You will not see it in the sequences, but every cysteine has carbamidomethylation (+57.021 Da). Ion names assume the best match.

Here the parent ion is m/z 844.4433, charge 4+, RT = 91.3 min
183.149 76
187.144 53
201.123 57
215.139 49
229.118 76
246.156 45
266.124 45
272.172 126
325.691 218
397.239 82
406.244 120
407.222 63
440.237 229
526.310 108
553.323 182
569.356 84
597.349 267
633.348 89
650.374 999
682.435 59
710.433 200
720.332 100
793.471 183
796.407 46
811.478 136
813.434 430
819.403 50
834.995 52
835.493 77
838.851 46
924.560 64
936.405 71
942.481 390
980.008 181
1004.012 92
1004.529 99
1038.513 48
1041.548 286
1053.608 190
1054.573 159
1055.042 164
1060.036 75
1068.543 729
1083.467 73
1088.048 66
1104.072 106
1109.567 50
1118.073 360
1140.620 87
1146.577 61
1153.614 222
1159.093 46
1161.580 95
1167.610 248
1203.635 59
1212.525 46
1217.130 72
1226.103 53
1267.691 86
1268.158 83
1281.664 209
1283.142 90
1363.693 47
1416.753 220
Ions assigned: 187.144 is int(IT-CO) | 201.123 is int(EV-CO) | 215.139 is int(IT) | 229.118 is int(EV) | 246.156 is y_2 | 266.124 is int(GHA) | 325.691 is y_6^2 | 397.239 is b_8-H2O^2 | 406.244 is b_8^2 | 407.222 is y_7^2 | 440.237 is y_4 | 526.310 is b_5 | 553.323 is y_5 | 569.356 is a_6 | 597.349 is b_6 | 633.348 is y_6-NH3 | 650.374 is y_6 | 682.435 is a_7 | 710.433 is b_7 | 793.471 is b_8-H2O | 796.407 is y_7-NH3 | 811.478 is b_8 | 813.434 is y_7 | 924.560 is b_9 | 942.481 is y_8 | 980.008 is y_17^2 | 1004.012 is b_18^2 | 1041.548 is y_9 | 1053.608 is b_10 | 1060.036 is b_19-NH3^2 | 1068.543 is b_19^2 | 1088.048 is y_19^2 | 1109.567 is b_20-NH3^2 | 1118.073 is b_20^2 | 1140.620 is y_10 | 1159.093 is b_21-NH3^2 | 1161.580 is y_20^2 | 1167.610 is b_21^2 | 1226.103 is y_21^2 | 1281.664 is b_23^2 | 1416.753 is b_13
Best hit: RAIANAITLEFTDGTRFEEVVVEYPIGHAR (confidence 0.99)
Formula: C151H236N42O46; Calculated mass: 3373.7419 Da; Precursor mass error: +0.7 ppm; Cleavages seen: 18 of 29; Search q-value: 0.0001; Measured neutral mass: 3373.744 Da; Residues the ladder does not order: R1-N5, T12-D13, G14-E18, G27-H28, A29-R30

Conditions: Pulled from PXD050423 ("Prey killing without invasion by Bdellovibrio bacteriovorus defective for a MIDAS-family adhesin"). Protease for the digest: trypsin. Which instrument and fragmentation? Q Exactive and HCD.